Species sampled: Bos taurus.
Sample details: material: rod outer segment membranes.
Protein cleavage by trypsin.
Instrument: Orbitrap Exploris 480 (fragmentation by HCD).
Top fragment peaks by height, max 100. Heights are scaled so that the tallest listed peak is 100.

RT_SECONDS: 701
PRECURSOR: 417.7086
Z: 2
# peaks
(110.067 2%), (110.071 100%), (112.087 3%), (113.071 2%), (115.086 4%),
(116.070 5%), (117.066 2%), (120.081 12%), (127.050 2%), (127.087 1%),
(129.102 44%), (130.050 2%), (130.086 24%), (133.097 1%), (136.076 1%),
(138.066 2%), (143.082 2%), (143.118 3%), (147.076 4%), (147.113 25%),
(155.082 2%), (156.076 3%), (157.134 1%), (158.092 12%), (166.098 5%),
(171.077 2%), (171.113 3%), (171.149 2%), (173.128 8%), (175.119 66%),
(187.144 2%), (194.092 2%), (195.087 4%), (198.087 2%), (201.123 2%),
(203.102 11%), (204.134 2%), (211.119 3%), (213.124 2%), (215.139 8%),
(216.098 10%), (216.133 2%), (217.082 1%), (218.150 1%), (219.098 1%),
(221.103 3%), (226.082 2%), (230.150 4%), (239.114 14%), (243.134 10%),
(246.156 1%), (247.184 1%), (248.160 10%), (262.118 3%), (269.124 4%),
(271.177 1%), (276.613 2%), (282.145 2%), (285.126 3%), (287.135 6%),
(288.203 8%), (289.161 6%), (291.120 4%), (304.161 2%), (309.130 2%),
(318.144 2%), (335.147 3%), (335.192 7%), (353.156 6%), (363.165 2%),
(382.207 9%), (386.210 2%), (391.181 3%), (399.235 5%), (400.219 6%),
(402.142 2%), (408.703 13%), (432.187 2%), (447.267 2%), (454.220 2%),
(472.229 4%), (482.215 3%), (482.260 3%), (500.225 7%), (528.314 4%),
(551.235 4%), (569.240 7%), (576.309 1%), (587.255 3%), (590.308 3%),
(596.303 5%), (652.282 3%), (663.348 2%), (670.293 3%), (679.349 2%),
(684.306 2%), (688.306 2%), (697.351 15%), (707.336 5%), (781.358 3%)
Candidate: HTNFSTK
Conf.: confident
Other possibilities: none
Mods: none
Molecular formula: C36H55N11O12
Precursor error: -0.6 ppm
Share of listed intensity explained: 53%
Bonds covered: 6 of 6
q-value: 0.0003
Termini: one end was not made by the enzyme
Stretches of unproven order: none
Fragment matches:
- Imm-H, 110.071
- y1-H2O, 129.102
- y1, 147.113
- y1-NH3, 130.086
- y6, 697.351
- b2, 239.114
- precursor-H2O²⁺, 408.703
- Imm-F, 120.081
- int. TN, 216.098
- y2, 248.160
- y3, 335.192
- b4, 500.225
- b3, 353.156
- y5, 596.303
- y2-H2O, 230.150
- a4, 472.229
- b5, 587.255
- b5-H2O²⁺, 285.126
- b4-H2O, 482.215
- y4, 482.260
- b6-H2O, 670.293
- a2, 211.119
- b2-H2O, 221.103
- int. NF, 262.118
- b3-H2O, 335.147
- int. TNF, 363.165
- int. TN-H2O, 198.087
- b6, 688.306